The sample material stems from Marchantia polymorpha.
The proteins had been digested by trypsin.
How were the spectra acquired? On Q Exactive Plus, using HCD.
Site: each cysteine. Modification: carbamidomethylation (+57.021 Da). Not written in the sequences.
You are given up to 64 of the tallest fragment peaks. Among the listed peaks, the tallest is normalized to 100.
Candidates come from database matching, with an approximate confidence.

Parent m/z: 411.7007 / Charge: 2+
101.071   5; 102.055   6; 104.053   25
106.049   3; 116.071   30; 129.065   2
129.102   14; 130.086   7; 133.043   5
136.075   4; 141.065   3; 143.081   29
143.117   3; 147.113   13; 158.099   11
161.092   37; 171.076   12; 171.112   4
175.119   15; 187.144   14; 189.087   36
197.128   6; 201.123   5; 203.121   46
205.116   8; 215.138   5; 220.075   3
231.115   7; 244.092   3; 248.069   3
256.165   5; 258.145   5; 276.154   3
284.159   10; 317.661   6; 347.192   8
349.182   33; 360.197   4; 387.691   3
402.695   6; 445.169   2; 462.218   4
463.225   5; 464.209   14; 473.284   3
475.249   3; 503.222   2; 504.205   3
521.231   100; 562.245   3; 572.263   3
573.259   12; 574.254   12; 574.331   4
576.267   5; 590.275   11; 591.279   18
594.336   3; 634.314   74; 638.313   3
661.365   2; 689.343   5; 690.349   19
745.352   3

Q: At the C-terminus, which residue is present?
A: It is arginine (R).

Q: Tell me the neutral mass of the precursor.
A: First m/z − 1.00728, then × 2: 821.387 Da.

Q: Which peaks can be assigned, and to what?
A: 175.119 = y1; 349.182 = y3; 464.209 = y4; 521.231 = y5; 634.314 = y6; 317.661 = y6^2; 189.087 = b2; 503.222 = y5-H2O; 504.205 = y5-NH3; 171.076 = b2-H2O; 284.159 = b3-H2O; 161.092 = a2; 402.695 = parent-H2O^2; 143.117 = int. LG-CO; 171.112 = int. LG; 187.144 = int. TL-CO; 197.128 = int. TL-H2O; 215.138 = int. TL

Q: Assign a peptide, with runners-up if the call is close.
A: STLGDSSR, 0.99

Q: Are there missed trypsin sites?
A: No site was missed.